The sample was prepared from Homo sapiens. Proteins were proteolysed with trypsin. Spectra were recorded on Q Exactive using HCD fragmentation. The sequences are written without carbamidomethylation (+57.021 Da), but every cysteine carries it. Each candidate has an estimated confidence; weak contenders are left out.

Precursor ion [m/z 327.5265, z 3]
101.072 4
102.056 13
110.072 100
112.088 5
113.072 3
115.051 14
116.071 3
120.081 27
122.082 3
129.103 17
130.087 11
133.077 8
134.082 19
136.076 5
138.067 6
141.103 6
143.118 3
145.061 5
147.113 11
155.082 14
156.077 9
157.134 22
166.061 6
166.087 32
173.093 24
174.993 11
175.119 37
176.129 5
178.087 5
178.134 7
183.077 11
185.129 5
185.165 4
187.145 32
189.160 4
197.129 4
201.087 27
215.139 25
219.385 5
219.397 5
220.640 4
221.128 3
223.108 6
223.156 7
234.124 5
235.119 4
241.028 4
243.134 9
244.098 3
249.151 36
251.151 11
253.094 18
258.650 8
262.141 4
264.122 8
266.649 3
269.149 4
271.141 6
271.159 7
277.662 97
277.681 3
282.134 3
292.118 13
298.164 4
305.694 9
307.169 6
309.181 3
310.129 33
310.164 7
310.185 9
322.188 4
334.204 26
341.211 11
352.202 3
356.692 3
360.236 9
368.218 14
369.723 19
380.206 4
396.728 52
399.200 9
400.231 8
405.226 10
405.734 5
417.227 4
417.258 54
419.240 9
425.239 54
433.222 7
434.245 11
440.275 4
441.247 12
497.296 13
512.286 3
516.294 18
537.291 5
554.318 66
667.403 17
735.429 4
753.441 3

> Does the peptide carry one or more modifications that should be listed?
Yes. Modification list: a diglycine remnant of ubiquitin on K6.

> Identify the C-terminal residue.
Arginine, written R.

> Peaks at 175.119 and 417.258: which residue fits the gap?
Gap: 242.139 | Match: lysine (K) with a diglycine remnant of ubiquitin | Residue mass: 242.138

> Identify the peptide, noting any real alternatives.
IEALHK[GG]R
Posterior probability: 99%
Other candidates: none close

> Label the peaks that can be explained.
110.072 = immonium H, 277.662 = y3²⁺, 554.318 = y3, 425.239 = y6-H2O²⁺, 417.258 = y2, 175.119 = y1, 334.204 = y4²⁺, 215.139 = a2, 369.723 = y5²⁺, 667.403 = y4, 102.056 = immonium E, 434.245 = y6²⁺, 243.134 = b2, 400.231 = y2-NH3, 112.088 = immonium R-NH3, 537.291 = y3-NH3, 269.149 = y3-NH3²⁺, 322.188 = internal ALH

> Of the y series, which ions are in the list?
y1, y2, y3, y4, y5 and y6.

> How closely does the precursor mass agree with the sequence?
Expected m/z 327.5260; deviation +1.4 ppm.

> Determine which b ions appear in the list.
b2.